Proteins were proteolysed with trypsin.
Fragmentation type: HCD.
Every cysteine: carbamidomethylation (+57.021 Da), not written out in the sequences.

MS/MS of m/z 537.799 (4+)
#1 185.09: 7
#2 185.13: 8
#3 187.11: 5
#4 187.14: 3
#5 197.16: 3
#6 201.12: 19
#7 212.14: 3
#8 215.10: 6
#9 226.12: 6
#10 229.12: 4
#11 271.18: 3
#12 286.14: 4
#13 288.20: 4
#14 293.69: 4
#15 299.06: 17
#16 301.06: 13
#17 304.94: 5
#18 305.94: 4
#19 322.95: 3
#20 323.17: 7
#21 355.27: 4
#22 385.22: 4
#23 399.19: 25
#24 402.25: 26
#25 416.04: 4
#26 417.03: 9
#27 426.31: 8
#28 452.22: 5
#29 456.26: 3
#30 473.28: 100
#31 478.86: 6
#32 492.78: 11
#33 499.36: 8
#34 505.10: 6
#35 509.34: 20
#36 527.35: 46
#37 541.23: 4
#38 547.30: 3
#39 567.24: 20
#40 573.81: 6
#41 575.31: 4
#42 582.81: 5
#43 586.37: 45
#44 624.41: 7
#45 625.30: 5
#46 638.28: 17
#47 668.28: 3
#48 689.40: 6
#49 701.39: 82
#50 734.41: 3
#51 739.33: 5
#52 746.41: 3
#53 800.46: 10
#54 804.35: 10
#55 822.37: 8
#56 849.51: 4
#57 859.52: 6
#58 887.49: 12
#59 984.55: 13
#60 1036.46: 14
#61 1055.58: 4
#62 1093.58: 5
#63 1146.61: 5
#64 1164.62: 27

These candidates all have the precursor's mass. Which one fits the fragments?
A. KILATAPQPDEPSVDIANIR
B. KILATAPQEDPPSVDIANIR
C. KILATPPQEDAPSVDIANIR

C. b and y ions that find a matching peak: 15 for A, 15 for B and 20 for C.

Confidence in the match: 0.99
Peak labels:
185.09	internal PS
185.13	internal LA
187.11	internal SV
201.12	internal DI-CO
215.10	internal VD
226.12	internal PQ
229.12	internal DI
271.18	y2-NH3
288.20	y2
293.69	y5 2+
323.17	internal PPQ
355.27	b3
385.22	y3-NH3
399.19	internal PSVD
402.25	y3
426.31	b4
452.22	internal PPQE
456.26	y4-NH3
473.28	y4
492.78	y9 2+
499.36	a5
509.34	b5-H2O
527.35	b5
541.23	internal PQEDA
547.30	b10 2+
567.24	internal PPQED
573.81	b11-H2O 2+
582.81	b11 2+
586.37	y5
624.41	b6
638.28	internal PPQEDA
701.39	y6
800.46	y7
849.51	b8
887.49	y8
984.55	y9
1055.58	y10
1093.58	b10
1146.61	b11-H2O
1164.62	b11